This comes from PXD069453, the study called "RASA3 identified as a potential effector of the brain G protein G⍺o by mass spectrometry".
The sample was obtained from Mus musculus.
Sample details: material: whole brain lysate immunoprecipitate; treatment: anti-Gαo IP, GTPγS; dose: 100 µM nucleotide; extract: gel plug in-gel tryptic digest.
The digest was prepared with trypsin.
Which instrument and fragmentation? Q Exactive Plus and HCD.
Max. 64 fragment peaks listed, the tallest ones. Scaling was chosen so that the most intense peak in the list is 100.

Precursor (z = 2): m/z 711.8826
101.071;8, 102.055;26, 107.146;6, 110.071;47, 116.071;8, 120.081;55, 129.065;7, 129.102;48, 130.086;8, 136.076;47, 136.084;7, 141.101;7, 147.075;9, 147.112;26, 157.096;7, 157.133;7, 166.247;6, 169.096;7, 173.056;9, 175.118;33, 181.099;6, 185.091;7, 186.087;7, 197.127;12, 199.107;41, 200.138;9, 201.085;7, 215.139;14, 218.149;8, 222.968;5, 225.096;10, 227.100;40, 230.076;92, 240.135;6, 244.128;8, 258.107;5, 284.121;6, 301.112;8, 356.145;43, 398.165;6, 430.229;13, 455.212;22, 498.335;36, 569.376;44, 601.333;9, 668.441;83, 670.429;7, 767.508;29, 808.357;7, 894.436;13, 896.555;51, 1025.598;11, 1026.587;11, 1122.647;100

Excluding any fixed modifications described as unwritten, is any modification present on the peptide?
The answer is no.

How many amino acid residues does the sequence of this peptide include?
14 residues in total.

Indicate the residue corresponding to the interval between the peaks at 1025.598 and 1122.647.
The step is 97.049; proline (P) has residue mass 97.053 and matches it.

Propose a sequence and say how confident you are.
DGGAPEEVVAPLLR (confidence 99%)

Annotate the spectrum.
| m/z | ion |
|---|---|
| 101.07 | GA-CO internal |
| 102.06 | Imm-E |
| 129.07 | GA internal |
| 141.10 | AP-CO internal |
| 169.10 | AP internal |
| 173.06 | b2 |
| 175.12 | y1 |
| 186.09 | GGA internal |
| 199.11 | PE-CO internal |
| 227.10 | PE internal |
| 230.08 | b3 |
| 301.11 | b4 |
| 356.15 | PEE internal |
| 398.17 | b5 |
| 455.21 | PEEV internal |
| 498.34 | y4 |
| 569.38 | y5 |
| 668.44 | y6 |
| 767.51 | y7 |
| 896.56 | y8 |
| 1025.60 | y9 |
| 1122.65 | y10 |

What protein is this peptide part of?
Tubulin polyglutamylase complex subunit 1 (Tpgs1, Q99MS8), residues 165 to 178.